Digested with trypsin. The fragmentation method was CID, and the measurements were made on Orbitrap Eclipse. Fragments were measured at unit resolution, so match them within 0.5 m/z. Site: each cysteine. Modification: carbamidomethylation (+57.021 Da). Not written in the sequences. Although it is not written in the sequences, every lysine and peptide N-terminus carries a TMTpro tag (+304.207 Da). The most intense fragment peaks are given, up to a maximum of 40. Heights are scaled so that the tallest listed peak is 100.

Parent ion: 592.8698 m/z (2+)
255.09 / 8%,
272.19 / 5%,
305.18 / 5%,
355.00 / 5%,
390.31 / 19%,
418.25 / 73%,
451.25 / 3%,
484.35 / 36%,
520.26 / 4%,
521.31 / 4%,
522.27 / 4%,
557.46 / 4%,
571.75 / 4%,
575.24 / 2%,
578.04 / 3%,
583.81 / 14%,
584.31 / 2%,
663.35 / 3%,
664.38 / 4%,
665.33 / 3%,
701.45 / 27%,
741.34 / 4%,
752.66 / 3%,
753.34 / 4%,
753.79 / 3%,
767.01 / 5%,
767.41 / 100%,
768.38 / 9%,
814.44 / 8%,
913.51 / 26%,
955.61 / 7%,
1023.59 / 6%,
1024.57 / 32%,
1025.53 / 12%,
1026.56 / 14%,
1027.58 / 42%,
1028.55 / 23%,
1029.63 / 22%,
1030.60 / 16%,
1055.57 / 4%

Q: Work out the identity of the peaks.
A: 272.19 = y2+, 484.35 = y4+, 767.41 = y7+, 418.25 = b1+, 701.45 = b4+, 814.44 = b5+, 913.51 = b6+, 255.09 = y2-NH3+, 390.31 = a1+, 583.81 = parent-H2O++, 768.38 = y7+ 13C

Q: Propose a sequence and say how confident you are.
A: IPGELVPR, probability 98%

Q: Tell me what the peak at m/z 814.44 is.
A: The ion b5+ gives the peak at m/z 814.44; it corresponds to the first 5 residues (IPGEL), charge 1+.

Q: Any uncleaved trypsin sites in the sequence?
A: No missed sites.